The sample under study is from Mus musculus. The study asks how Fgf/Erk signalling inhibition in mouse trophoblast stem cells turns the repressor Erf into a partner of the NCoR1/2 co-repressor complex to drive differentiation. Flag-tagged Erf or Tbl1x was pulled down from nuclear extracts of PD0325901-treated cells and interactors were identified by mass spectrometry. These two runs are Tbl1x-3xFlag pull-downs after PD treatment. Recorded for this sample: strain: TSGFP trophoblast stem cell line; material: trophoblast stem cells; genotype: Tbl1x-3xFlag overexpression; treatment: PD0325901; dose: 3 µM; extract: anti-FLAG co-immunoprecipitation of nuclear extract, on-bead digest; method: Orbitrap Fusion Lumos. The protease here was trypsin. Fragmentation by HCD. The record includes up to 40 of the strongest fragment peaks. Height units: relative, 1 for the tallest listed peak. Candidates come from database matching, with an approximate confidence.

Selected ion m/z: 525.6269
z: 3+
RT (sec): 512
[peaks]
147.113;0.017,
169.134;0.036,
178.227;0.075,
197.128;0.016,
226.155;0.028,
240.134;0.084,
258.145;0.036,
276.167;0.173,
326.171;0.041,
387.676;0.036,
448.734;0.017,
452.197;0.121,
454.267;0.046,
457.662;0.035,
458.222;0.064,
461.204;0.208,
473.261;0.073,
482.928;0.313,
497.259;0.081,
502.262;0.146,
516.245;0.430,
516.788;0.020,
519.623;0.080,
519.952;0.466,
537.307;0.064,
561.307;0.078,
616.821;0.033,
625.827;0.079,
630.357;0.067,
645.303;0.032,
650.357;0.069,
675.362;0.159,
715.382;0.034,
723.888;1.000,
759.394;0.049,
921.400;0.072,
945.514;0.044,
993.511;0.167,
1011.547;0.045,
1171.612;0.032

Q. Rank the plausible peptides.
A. KPVEKPHEKPETR
Estimated confidence: 99%

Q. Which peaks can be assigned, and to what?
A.
y2: 276.17
y4: 502.26
y5: 630.36
y6: 759.39
y7++: 448.73
y8: 993.51
y8++: 497.26
y9++: 561.31
y10++: 625.83
y11++: 675.36
y12++: 723.89
y12+++: 482.93
b2: 226.16
b4: 454.27
b8: 945.51
b8++: 473.26
b9++: 537.31
b11++: 650.36
y10-H2O++: 616.82
y12-NH3++: 715.38
precursor-H2O+++: 519.62
precursor-NH3+++: 519.95
int PV-CO: 169.13
int PV: 197.13
int EK-H2O: 240.13
int EK: 258.15
int PVE: 326.17